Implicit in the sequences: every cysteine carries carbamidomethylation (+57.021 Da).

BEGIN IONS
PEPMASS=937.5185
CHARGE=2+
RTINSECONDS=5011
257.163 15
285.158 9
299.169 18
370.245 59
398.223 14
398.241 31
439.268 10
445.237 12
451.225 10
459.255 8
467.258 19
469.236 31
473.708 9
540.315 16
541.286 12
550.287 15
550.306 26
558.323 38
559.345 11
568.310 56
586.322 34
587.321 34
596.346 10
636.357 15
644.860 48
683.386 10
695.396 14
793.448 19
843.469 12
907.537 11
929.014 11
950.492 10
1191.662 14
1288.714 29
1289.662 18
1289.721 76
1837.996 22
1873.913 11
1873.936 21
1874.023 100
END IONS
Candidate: LGAGVSTPPSTLYALEGIK
How sure: very likely, 90%
Formula: C85H140N20O27; Precursor mass error: +1.5 ppm; Matched intensity: 63%; Bonds covered: 7 of 18; Protein's organism: Schizosaccharomyces pombe; Precursor neutral mass: 1873.022 Da
Fragment assignments: GAGV internal at 285.158, b4 at 299.169, a5 at 370.245, b5 at 398.241, b6-H2O at 467.258, a7 at 558.323, y5 at 559.345, b7-H2O at 568.310, b7 at 586.322, y11-H2O++ at 587.321, y11++ at 596.346, y12-NH3++ at 636.357, y12++ at 644.860, y13++ at 695.396, y7 at 793.448, y17-H2O++ at 843.469, parent-NH3++ at 929.014, b11-H2O at 950.492, y11 at 1191.662, y12 at 1288.714, parent at 1874.023

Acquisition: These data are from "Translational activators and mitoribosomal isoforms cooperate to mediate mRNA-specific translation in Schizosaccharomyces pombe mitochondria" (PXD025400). Biological source: Schizosaccharomyces pombe 927. Recorded for this sample: material: mitochondria; extract: anti-cMyc immunoprecipitate. Peptides were produced with trypsin as the protease. Mass spectrometer: timsTOF Pro.